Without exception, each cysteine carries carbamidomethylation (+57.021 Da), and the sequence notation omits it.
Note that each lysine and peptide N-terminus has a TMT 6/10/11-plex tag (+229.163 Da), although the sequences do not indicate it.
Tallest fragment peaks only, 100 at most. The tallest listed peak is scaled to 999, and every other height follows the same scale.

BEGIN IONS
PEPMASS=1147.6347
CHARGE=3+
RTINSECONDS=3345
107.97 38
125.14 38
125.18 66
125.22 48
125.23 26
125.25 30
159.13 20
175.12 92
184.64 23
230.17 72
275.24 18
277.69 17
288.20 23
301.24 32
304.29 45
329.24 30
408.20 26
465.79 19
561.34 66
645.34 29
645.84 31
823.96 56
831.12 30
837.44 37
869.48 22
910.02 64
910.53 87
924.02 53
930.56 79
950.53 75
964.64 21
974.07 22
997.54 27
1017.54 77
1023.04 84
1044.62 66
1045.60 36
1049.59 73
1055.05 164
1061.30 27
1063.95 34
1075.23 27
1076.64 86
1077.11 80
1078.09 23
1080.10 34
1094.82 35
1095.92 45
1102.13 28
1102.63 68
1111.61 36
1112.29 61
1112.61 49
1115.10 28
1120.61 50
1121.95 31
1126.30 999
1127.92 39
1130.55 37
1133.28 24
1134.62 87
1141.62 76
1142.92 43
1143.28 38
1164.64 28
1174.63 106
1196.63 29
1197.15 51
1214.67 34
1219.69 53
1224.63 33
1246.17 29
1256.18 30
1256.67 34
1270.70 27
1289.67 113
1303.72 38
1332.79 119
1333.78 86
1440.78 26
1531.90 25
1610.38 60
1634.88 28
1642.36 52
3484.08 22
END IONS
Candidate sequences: {"VKEDEDDKTVM[Oxidation]DLAVVLFETATLR": "99%"}
PTMs: oxidation on M11
Calculated monoisotopic mass: 3439.8729 Da
Precursor error: +2.7 ppm
Intensity explained: 55%
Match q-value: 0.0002
Measured neutral mass: 3439.882 Da
Fragment assignments: 175.12 y1, 288.20 y2, 561.34 y5, 837.44 y7, 950.53 y8, 1049.59 y9, 1219.69 y11, 1332.79 y12, 1076.64 y17++, 1256.18 y20++, 329.24 b1, 930.56 b4, 465.79 b4++, 1174.63 b6, 1289.67 b7, 645.34 b7++, 823.96 b8++, 924.02 b10++, 997.54 b11++, 1055.05 b12++, 1111.61 b13++, 1196.63 b15++, 1246.17 b16++, 1440.78 b19++, 1044.62 y17-CH4SO++, 301.24 a1, 1126.30 parent-CH4SO+++, 1141.62 parent-H2O+++, 230.17 cleaved tag, 645.84 b7++ M+1

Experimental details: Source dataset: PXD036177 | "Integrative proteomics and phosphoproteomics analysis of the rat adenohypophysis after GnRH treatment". Taxon: Rattus norvegicus. Experimental condition: material: adenohypophysis; multiplexed conditions: negative control and GnRH (gonadorelin) treated. Proteins were proteolysed with trypsin. The measurements used Q Exactive HF as the mass spectrometer and HCD for fragmentation.